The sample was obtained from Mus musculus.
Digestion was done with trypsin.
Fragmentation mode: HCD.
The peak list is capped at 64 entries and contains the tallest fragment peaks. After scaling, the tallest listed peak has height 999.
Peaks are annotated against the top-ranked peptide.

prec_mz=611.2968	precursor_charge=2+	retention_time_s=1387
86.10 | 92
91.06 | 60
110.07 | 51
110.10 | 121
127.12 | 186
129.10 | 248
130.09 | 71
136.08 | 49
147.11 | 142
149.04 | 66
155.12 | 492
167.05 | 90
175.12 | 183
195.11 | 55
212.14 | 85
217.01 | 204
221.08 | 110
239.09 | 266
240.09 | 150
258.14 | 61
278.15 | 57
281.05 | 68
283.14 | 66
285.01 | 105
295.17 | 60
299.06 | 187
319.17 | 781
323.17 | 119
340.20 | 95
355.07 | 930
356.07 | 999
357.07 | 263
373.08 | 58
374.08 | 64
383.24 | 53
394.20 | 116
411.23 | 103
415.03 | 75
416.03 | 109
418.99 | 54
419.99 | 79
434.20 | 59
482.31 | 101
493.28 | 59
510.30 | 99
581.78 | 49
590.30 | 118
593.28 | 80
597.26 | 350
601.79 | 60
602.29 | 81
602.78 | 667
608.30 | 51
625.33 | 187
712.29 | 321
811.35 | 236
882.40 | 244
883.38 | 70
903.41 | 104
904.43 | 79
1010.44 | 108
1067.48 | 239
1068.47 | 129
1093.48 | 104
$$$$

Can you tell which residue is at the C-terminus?
Arginine (R).

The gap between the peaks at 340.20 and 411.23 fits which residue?
The two peaks differ by 71.03; this matches alanine (A), residue mass 71.04.

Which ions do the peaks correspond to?
y1+ 175.12; y3+ 319.17; y4+ 434.20; y5+ 597.26; y6+ 712.29; y7+ 811.35; y8+ 882.40; y10+ 1067.48; b1+ 155.12; b2+ 212.14; b3+ 340.20; b4+ 411.23; b5+ 510.30; b6+ 625.33; b8+ 903.41; b2-NH3+ 195.11; b3-NH3+ 323.17; b4-NH3+ 394.20; b5-NH3+ 493.28; b6-NH3+ 608.30; a1+ 127.12; a4+ 383.24; a5+ 482.31; prec-H2O++ 602.29; prec-NH3++ 602.78; immonium Y 136.08

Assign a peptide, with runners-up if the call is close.
(+26)-KGQAVDYDGSR
Estimated confidence: strong, 90%

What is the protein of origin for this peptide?
Protein disulfide-isomerase A4 (Pdia4, P08003), residues 138 to 148.

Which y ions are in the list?
y1, y3, y4, y5, y6, y7, y8 and y10.